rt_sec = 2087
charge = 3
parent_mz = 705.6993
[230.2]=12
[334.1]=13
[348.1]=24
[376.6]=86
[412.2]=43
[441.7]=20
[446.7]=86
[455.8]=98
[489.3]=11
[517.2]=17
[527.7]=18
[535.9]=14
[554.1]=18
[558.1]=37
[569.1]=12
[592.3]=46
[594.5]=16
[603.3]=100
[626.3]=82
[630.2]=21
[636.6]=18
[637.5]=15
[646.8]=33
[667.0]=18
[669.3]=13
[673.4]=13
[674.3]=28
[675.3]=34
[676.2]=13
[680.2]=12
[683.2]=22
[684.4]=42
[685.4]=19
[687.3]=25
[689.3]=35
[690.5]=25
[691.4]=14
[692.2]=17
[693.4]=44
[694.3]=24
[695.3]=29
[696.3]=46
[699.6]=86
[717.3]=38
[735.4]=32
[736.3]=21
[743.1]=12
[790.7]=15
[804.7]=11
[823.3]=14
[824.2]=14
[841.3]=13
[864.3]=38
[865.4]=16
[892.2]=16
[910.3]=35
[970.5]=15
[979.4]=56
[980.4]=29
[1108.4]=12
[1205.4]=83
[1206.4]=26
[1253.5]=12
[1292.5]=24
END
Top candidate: [+229.1629]-WAAHGASPEDFSLTLGAR, confident, 99%
Modified residues: a TMT 6/10/11-plex tag on the N-terminus | Calculated mass: 2114.0748 Da | Bond coverage: 11 of 17 | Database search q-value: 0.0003 | Species: Homo sapiens | Measured neutral mass: 2114.076 Da | Residues whose order the peaks leave open: W1-A3, T14-R18
Ion assignments: 517.2 [y(5)], 630.2 [y(6)], 717.3 [y(7)], 864.3 [y(8)], 979.4 [y(9)], 1108.4 [y(10)], 1205.4 [y(11)], 603.3 [y(11)++], 1292.5 [y(12)], 646.8 [y(12)++], 558.1 [b(3)], 695.3 [b(4)], 348.1 [b(4)++], 376.6 [b(5)++], 823.3 [b(6)], 412.2 [b(6)++], 910.3 [b(7)], 455.8 [b(7)++], 569.1 [b(9)++], 626.3 [b(10)++], 743.1 [b(12)++], 673.4 [y(13)-H2O++], 790.7 [b(13)-H2O++], 841.3 [b(14)-H2O++ or y(17)-H2O++], 865.4 [y(8) 13C], 980.4 [y(9) 13C], 1206.4 [y(11) 13C]

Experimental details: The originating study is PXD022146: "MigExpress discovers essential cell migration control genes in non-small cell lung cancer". Species of origin: Homo sapiens. Recorded for this sample: material: cultured cells (cell lysate); medium: RPMI with 10% FBS. Protein digestion was performed with trypsin. Instrument: Orbitrap Fusion Lumos, CID. Fragments were measured at unit resolution, so match them within 0.5 m/z.